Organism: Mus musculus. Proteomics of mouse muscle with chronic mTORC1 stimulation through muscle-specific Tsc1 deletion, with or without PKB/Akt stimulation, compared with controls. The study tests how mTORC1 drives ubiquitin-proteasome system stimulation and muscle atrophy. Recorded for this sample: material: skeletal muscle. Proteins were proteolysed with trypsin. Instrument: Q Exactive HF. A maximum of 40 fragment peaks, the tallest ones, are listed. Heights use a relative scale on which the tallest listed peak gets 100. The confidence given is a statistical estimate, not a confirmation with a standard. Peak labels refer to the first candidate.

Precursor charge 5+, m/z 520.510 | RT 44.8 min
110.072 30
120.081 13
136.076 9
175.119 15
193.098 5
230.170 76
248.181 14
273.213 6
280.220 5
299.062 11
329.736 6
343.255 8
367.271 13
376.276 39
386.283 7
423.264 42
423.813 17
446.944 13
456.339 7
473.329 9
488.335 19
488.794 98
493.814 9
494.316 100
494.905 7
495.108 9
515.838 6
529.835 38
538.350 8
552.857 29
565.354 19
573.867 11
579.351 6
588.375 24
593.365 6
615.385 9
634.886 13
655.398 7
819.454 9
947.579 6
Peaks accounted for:
- y1 +K[TMT6plex], 376.28
- y2++ +K[TMT6plex], 367.27
- y3++ +L, 423.81
- y4++ +E, 488.34
- y5++ +E, 552.86
- y6++ +A, 588.38
- b2++ +[TMT6plex]-K[TMT6plex]A, 329.74
- b3++ +I, 386.28
- b5++ +TD, 494.32
- b6++ +A, 529.84
- b7++ +A, 565.35
- intact tag, 230.17
Proposed peptide: [TMT6plex]-K[TMT6plex]AITDAAM[Oxidation]M[Oxidation]AEELK[TMT6plex]K[TMT6plex]
Estimated probability: 99%
Other possibilities: -
PTMs: a TMT 6/10/11-plex tag on the N-terminus, a TMT 6/10/11-plex tag on K1, oxidation on M8, oxidation on M9, a TMT 6/10/11-plex tag on K14 and a TMT 6/10/11-plex tag on K15; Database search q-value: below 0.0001; Stretches of unproven order: K1-A2, T4-D5